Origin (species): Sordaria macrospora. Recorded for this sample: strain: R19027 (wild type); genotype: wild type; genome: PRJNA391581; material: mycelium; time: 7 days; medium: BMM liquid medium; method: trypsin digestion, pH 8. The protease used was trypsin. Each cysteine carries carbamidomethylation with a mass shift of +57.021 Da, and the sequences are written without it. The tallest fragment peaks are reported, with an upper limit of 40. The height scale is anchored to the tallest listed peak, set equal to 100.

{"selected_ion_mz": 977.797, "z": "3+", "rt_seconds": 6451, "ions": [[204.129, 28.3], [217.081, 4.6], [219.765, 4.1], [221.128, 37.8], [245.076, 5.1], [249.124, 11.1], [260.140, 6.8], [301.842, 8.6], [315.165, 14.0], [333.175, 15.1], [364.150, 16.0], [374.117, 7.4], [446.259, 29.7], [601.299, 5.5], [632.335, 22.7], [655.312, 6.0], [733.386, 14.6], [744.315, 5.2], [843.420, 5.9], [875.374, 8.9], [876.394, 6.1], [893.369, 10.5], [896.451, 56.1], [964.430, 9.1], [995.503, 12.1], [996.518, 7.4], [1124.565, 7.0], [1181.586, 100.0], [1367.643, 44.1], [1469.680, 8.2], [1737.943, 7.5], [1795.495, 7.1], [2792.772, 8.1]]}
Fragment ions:
| m/z | ion |
|---|---|
| 333.175 | y(3) |
| 446.259 | y(4) |
| 632.335 | y(5) |
| 733.386 | y(6) |
| 896.451 | y(7) |
| 995.503 | y(8) |
| 1124.565 | y(9) |
| 1181.586 | y(10) |
| 1367.643 | y(11) |
| 249.124 | b(2) |
| 364.150 | b(3) |
| 964.430 | b(9) |
| 315.165 | y(3)-H2O |
| 875.374 | b(8)-H2O |
| 221.128 | a(2) |
| 217.081 | int. DE-CO |
| 245.076 | int. DE |
| 374.117 | int. DEE |
Peptide: TFDEETGIASIGAGNTWGEVYTWLEGK
Match confidence: 90%
Molecular formula: C132H191N31O45
Monoisotopic mass: 2930.3610 Da
Explained intensity: 77%
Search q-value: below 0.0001
Source protein: FAD-binding PCMH-type domain-containing protein (SMACR_08600, A0A8S8ZRG8)
Residues: 144-170